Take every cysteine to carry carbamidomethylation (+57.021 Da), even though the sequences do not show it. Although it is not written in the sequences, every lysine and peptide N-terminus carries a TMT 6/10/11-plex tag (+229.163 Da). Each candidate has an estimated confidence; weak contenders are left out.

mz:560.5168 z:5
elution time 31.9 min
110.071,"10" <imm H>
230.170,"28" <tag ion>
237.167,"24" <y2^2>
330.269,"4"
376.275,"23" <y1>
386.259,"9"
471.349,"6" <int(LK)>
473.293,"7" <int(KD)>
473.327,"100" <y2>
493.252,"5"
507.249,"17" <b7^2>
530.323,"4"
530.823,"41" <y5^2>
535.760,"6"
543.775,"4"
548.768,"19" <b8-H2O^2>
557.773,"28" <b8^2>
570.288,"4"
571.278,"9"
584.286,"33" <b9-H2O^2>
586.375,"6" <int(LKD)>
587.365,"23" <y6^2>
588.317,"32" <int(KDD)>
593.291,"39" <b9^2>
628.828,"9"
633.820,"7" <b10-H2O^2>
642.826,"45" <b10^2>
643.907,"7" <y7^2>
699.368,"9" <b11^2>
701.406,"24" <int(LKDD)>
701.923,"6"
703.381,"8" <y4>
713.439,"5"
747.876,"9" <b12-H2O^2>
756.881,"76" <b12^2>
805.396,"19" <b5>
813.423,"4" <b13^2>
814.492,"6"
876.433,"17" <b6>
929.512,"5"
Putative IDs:
1) ISMEDAHTAVLDLLKDDPK - 99%
Formula: C115[13C]12H211N26[15N]3O38S
Monoisotopic mass: 2797.5504 Da
Precursor error: -1.0 ppm
Share of listed intensity explained: 90%
Bond coverage: 13 of 18
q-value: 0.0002
Neutral mass: 2797.548 Da
Residues the ladder does not order: I1-D5

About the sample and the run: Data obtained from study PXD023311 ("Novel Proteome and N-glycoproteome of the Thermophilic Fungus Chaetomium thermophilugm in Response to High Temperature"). This sample is of Thermochaetoides thermophila origin. Experimental condition: strain: CGMCC 3.17990; material: mycelium; medium: CCM medium; time: 3 days growth; temperature: 30, 50 and 55 °C mixed in one TMT set; fraction: 3. For digestion, trypsin was used. The fragmentation method was HCD, and the measurements were made on Q Exactive Plus.